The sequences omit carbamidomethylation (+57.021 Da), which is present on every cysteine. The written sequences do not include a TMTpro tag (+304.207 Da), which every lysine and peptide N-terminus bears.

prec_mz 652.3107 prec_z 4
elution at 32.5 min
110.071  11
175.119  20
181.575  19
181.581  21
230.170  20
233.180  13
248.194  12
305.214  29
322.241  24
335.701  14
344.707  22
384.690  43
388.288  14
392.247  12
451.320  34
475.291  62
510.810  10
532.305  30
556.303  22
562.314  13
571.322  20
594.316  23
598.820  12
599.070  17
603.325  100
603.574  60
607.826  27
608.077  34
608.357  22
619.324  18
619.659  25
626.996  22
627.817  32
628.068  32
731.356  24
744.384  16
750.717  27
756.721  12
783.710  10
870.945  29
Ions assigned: 451.320 (y1), 870.945 (y13++), 384.690 (b4-H3PO4++), 627.817 (parent-H3PO4++++), 305.214 (tag ion), 628.068 (parent-H3PO4++++ isotope)
Hits:
1. RS[+79.9663]AS[+79.9663]PDYNRTNSPSSAK (prob. 40%)
2. RSAS[+79.9663]PDYNRTNS[+79.9663]PSSAK (prob. 10%)
Too few site-determining ions to place the modification firmly.
Precursor neutral mass: 2605.214 Da

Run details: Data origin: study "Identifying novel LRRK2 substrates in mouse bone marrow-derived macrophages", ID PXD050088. Species: Mus musculus. Sample conditions: material: bone marrow-derived macrophages. The proteins were cleaved with trypsin. The mass spectrometer used was Orbitrap Eclipse, with HCD as the fragmentation method.